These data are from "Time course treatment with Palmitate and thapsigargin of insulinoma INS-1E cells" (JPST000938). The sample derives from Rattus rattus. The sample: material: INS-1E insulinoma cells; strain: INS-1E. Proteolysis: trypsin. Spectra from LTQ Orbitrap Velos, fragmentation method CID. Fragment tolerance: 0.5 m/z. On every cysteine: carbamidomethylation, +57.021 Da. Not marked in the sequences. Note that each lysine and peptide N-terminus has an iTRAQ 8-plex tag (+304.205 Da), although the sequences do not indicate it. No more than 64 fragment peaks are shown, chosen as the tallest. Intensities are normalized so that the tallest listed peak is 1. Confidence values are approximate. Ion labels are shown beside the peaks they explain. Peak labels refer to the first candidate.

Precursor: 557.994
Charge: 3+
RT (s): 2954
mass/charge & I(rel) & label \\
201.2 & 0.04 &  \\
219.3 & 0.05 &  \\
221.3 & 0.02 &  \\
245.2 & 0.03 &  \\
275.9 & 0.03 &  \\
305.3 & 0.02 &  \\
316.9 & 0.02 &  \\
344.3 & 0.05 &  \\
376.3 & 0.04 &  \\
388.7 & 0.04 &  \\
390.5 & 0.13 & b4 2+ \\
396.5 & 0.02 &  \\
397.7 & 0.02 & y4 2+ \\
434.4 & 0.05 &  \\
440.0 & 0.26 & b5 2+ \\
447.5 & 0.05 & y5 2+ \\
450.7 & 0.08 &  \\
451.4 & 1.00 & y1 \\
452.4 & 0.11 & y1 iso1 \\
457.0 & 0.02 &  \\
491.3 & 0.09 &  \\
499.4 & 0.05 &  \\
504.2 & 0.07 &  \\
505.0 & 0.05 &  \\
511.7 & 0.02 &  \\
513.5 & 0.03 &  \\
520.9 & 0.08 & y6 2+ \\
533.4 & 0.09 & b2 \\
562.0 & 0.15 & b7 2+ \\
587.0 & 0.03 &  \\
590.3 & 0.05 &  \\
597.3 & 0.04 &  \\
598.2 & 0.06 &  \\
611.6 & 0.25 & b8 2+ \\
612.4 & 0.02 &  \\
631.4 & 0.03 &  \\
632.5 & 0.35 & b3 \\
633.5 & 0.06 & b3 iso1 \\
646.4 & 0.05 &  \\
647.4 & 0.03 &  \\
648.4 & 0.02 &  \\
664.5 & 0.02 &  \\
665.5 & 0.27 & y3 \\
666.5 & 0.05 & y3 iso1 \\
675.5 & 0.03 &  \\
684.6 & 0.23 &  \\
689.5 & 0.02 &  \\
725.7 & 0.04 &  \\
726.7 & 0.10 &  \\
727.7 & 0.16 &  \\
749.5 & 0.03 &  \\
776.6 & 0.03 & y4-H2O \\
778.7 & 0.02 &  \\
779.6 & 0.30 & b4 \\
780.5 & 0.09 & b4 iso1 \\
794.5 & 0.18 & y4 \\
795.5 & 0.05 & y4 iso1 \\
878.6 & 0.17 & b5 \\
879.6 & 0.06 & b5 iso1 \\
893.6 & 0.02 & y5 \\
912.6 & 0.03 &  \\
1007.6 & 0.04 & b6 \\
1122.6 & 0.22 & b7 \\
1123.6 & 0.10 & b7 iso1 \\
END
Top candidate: EVVFVEDVK 99%
Modifications: only the fixed ones | Elemental formula: C63[13C]14H126N16[15N]2O22 | Bond coverage: 7 of 8 | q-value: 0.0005 | Stretches of unproven order: E1-V2